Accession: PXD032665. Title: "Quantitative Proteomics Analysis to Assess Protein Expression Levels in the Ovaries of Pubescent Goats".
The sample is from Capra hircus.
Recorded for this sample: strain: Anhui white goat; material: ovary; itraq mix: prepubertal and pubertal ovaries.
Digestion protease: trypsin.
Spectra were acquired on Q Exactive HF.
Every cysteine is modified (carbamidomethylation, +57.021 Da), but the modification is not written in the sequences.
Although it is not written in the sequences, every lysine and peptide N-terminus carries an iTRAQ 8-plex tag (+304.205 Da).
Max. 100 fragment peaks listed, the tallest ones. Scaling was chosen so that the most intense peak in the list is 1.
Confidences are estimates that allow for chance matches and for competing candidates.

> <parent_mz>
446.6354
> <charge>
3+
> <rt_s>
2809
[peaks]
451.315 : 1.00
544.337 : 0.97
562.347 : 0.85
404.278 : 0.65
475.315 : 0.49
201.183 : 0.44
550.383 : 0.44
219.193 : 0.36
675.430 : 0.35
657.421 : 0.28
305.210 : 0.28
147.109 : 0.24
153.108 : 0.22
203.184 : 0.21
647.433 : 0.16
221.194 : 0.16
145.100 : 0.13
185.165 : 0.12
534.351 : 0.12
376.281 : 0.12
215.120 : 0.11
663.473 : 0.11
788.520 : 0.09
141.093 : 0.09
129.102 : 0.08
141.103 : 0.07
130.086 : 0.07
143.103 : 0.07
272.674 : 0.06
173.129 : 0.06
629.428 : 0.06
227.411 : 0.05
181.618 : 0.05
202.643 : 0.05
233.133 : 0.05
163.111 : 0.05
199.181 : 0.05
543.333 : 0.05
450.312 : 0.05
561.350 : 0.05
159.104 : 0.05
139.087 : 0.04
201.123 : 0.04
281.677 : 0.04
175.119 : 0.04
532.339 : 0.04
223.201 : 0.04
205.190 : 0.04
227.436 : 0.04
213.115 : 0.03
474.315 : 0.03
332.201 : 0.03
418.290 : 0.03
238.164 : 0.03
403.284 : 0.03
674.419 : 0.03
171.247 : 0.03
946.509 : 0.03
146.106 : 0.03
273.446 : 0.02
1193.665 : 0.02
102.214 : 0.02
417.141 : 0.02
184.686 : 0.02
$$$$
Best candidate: VASLLVK [99%]
Modifications: only the fixed ones | Chemical formula: C48[13C]14H112N14[15N]2O15 | Calculated mass: 1336.8903 Da | Intensity explained: 62% | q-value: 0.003 | Neutral mass: 1336.884 Da
Explained peaks:
m/z 173.129: internal SL-CO
m/z 201.123: internal SL
m/z 305.210: intact tag
m/z 376.281: a1
m/z 404.278: b1
m/z 451.315: y1
m/z 475.315: b2
m/z 534.351: a3
m/z 544.337: b3-H2O
m/z 550.383: y2
m/z 562.347: b3
m/z 647.433: a4
m/z 657.421: b4-H2O
m/z 663.473: y3
m/z 675.430: b4
m/z 788.520: b5